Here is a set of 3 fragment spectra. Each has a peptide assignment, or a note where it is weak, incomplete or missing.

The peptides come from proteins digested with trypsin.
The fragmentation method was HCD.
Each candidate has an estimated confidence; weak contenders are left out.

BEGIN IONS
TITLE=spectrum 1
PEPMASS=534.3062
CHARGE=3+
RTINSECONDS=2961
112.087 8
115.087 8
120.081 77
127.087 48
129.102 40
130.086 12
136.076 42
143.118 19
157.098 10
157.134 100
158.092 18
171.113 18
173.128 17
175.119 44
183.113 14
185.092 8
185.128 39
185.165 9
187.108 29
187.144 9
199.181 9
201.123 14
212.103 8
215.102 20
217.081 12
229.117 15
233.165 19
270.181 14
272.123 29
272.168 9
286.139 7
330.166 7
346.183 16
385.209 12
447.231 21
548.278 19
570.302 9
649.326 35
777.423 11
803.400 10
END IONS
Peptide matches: {"ALLDVGLIRTTTGNR with an M+1 precursor": "75%", "anything else": "25%"}
Annotated peaks: 175.119 is y1+, 346.183 is y3+, 447.231 is y4+, 548.278 is y5+, 649.326 is y6+, 185.128 is b2+, 158.092 is y1-NH3+, 157.134 is a2+, 270.181 is internal VGL, 272.123 is internal DVG, 385.209 is internal LDVG, 112.087 is immonium R-NH3

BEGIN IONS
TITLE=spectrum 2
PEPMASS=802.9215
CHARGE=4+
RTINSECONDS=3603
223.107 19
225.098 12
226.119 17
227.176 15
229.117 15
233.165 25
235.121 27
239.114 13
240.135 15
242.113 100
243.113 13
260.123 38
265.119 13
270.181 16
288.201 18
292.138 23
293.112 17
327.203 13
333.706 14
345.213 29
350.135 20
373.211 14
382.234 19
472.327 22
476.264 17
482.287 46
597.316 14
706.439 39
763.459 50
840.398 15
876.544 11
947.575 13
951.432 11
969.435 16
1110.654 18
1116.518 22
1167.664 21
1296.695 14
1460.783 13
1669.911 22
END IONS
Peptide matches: {"TTGIVLDSGDGVSHTVPIYEGYALPH(cam)AILR": "40%", "anything else": "60%"}
Annotated peaks: 288.201 is y2+, 472.327 is y4+, 333.706 is y5++, 763.459 is y6+, 382.234 is y6++, 876.544 is y7+, 947.575 is y8+, 1110.654 is y9+, 1167.664 is y10+, 1296.695 is y11+, 1669.911 is y14+, 260.123 is b3+, 373.211 is b4+, 242.113 is b3-H2O+, 345.213 is a4+, 225.098 is internal SH, 227.176 is internal IL, 229.117 is internal LD, 239.114 is internal HT, 265.119 is internal YE-CO, 270.181 is internal GIV, 292.138 is internal PH(cam), 293.112 is internal YE, 350.135 is internal YEG, 476.264 is internal ALPH(cam)

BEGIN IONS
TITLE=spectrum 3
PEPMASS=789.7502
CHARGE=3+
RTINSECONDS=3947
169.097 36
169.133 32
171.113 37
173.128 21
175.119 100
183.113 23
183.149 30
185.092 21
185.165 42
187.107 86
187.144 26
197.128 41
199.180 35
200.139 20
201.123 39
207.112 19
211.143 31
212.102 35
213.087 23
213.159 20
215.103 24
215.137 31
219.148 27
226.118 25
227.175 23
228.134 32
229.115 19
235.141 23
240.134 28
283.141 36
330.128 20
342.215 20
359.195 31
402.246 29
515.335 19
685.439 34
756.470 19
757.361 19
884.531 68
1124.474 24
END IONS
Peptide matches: no confident match